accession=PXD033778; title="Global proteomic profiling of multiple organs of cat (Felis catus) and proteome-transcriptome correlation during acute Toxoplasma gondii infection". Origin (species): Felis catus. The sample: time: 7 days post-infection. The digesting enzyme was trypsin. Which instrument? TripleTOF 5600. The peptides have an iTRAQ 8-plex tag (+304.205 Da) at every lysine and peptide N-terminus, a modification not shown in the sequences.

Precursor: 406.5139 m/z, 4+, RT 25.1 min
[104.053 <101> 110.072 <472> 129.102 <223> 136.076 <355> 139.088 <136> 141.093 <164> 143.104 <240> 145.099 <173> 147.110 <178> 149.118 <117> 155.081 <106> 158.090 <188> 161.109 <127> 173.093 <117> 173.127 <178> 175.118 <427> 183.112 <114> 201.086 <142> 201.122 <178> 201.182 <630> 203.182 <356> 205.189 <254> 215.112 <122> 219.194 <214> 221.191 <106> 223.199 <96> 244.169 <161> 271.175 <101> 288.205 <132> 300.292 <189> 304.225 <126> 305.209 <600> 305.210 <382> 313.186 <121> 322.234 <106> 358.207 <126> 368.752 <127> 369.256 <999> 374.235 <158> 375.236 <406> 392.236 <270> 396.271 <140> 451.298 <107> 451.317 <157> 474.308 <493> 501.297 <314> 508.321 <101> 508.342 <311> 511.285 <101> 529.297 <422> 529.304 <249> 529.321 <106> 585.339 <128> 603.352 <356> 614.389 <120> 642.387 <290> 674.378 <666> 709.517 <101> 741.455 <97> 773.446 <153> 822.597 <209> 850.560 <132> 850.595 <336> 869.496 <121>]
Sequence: KLVAEVSLR 0.99
Modified residues: only the fixed ones | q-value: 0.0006 | Protein: Protein-glutamine gamma-glutamyltransferase 2 (TGM2, A0ABI7XYT1) | Position in protein: 691-699 | Residues the ladder does not order: none
Annotation:
[104.053 <101>[?] 110.072 <472>[?] 129.102 <223>[?] 136.076 <355>[?] 139.088 <136>[?] 141.093 <164>[?] 143.104 <240>[?] 145.099 <173>[?] 147.110 <178>[?] 149.118 <117>[?] 155.081 <106>[?] 158.090 <188>[y1-NH3] 161.109 <127>[?] 173.093 <117>[?] 173.127 <178>[?] 175.118 <427>[y1] 183.112 <114>[?] 201.086 <142>[?] 201.122 <178>[?] 201.182 <630>[?] 203.182 <356>[?] 205.189 <254>[?] 215.112 <122>[?] 219.194 <214>[?] 221.191 <106>[?] 223.199 <96>[?] 244.169 <161>[?] 271.175 <101>[y2-NH3] 288.205 <132>[y2] 300.292 <189>[?] 304.225 <126>[?] 305.209 <600>[?] 305.210 <382>[cleaved tag] 313.186 <121>[?] 322.234 <106>[?] 358.207 <126>[y3-NH3] 368.752 <127>[?] 369.256 <999>[b1^2+] 374.235 <158>[?] 375.236 <406>[y3] 392.236 <270>[?] 396.271 <140>[?] 451.298 <107>[?] 451.317 <157>[?] 474.308 <493>[y4] 501.297 <314>[?] 508.321 <101>[?] 508.342 <311>[?] 511.285 <101>[?] 529.297 <422>[?] 529.304 <249>[?] 529.321 <106>[?] 585.339 <128>[y5-H2O] 603.352 <356>[y5] 614.389 <120>[?] 642.387 <290>[?] 674.378 <666>[y6] 709.517 <101>[a1] 741.455 <97>[?] 773.446 <153>[y7] 822.597 <209>[a2] 850.560 <132>[?] 850.595 <336>[b2] 869.496 <121>[y8-NH3]]